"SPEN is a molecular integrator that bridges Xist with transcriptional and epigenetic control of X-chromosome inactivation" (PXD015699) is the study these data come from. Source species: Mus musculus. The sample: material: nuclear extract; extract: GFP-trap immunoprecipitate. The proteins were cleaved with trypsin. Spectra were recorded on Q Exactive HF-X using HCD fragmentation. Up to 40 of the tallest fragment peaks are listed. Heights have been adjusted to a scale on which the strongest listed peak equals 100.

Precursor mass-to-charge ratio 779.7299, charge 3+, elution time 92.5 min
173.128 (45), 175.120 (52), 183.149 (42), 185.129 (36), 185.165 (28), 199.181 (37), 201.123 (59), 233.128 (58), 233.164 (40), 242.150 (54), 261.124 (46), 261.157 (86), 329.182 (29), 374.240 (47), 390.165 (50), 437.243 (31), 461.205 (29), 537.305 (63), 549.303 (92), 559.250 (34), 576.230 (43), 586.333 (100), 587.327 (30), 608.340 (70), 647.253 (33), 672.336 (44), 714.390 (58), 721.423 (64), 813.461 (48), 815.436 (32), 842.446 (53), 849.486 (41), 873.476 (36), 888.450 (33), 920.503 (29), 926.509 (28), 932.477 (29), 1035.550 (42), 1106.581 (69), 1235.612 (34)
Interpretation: ALGVDCLVAPYEADAQLAYLNK
Match confidence: 0.99
Modified residues: none; Formula: C105H165N25O33S; Calculated mass: 2336.1722 Da; Cleavages seen: 15 of 21; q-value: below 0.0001; Protein match: Exonuclease 1 (Exo1, Q9QZ11); Residues: 139-160; Order not shown by the fragments: A1-L2, V4-C6, V8-A9, P10-Y11, N21-K22
Fragment annotation: [(185.13, "b2+"), (233.13, "internal PY-CO"), (242.15, "b3+"), (261.12, "internal PY"), (261.16, "y2+"), (374.24, "y3+"), (390.17, "internal PYE"), (461.21, "internal APYE"), (537.31, "y4+"), (559.25, "b6+"), (576.23, "internal PYEAD"), (608.34, "y5+"), (672.34, "b7+"), (721.42, "y6+"), (842.45, "b9+"), (849.49, "y7+"), (920.50, "y8+"), (932.48, "y17-H2O++"), (1035.55, "y9+"), (1106.58, "y10+"), (1235.61, "y11+")]